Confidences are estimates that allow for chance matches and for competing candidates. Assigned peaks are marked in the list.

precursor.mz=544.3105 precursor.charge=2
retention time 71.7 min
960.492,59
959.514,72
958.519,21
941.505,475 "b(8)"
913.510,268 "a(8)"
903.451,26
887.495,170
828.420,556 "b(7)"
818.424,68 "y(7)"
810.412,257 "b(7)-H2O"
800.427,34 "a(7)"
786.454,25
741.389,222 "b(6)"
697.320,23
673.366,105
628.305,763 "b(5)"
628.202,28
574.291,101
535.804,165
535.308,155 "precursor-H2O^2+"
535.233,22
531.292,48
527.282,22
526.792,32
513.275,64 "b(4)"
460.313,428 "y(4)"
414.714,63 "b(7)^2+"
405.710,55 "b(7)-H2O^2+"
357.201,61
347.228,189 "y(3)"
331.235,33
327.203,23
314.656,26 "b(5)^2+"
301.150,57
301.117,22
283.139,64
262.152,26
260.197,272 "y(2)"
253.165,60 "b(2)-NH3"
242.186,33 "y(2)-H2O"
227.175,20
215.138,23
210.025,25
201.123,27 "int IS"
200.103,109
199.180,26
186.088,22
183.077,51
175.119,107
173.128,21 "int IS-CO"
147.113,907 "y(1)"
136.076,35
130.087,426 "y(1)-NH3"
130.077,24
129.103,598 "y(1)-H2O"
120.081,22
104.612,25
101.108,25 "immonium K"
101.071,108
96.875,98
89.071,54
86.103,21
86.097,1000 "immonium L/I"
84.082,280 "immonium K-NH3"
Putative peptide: LRNEDISLK 99%
Chemical formula: C46H82N14O16
Calculated mass: 1086.6033 Da
Mass error: +2.9 ppm
Share of listed intensity explained: 79%
Bonds covered: 6 of 8
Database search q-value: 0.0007
Order taken from the database: L1-R2, N3-E4
Likely also present: AQTLVAQAER [z=2] - 175.119 [y(1)], 200.103 [b(2)], 301.150 [b(3)], 574.291 [y(5)], 673.366 [y(6)], 887.495 [y(8)]

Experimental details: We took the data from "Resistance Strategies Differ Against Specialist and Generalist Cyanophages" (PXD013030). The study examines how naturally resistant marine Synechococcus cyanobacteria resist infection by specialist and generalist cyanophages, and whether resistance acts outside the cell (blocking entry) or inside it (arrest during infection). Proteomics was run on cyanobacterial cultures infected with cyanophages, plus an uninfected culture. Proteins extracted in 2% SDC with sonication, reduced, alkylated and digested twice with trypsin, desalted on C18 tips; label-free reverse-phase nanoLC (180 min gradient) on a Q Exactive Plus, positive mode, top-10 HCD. Conditions of this sample: organism: Synechococcus; treatment: cyanophage infection. Digested with trypsin. The spectra were recorded with HCD fragmentation.